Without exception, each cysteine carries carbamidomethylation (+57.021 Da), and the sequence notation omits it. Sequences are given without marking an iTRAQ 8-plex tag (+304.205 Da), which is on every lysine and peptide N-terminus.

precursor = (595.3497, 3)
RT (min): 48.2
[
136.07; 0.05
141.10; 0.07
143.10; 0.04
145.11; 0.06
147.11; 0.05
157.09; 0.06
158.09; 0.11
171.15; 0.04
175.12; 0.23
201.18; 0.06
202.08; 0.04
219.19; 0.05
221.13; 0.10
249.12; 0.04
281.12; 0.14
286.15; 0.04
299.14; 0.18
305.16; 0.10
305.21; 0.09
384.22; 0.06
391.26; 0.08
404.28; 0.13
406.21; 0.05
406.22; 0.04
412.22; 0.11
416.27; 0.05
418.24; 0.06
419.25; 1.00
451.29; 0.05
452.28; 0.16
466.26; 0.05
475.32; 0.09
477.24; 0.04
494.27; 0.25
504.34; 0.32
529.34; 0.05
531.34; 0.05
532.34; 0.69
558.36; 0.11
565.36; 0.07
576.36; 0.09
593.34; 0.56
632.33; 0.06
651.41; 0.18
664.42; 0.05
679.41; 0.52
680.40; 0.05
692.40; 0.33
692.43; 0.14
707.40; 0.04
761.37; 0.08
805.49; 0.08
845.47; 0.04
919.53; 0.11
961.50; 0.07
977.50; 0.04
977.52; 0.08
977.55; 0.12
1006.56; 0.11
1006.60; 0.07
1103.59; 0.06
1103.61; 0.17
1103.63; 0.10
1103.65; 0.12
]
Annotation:
ion	m/z
Y immonium	136.07
y1-NH3	158.09
y1	175.12
intact tag	305.21
y3	416.27
b1	452.28
y4	529.34
b2	565.36
b3	664.42
y5	692.40
y9-NH3	1103.59
Matches:
  FIVLSNNYLQIR (prob. 0.90)
Modifications: only the fixed ones | Monoisotopic mass: 1783.0299 Da | Precursor error: -1.5 ppm | Bonds covered: 7 of 11 | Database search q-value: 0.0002 | Measured neutral mass: 1783.027 Da | Residues the ladder does not order: L4-N7, Q10-I11
Likely also present: NLFPSNLVVATFR [z=3] - y4 494.27, b2 532.34, y5 593.34, b3 679.41, y7 805.49, y8 919.53, y9 1006.56, y10 1103.61

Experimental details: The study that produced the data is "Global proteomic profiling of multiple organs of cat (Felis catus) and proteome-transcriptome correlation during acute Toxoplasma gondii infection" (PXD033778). Material from Felis catus was analysed. Recorded for this sample: time: 7 days post-infection. The protease used was trypsin. The mass spectrometer was TripleTOF 5600.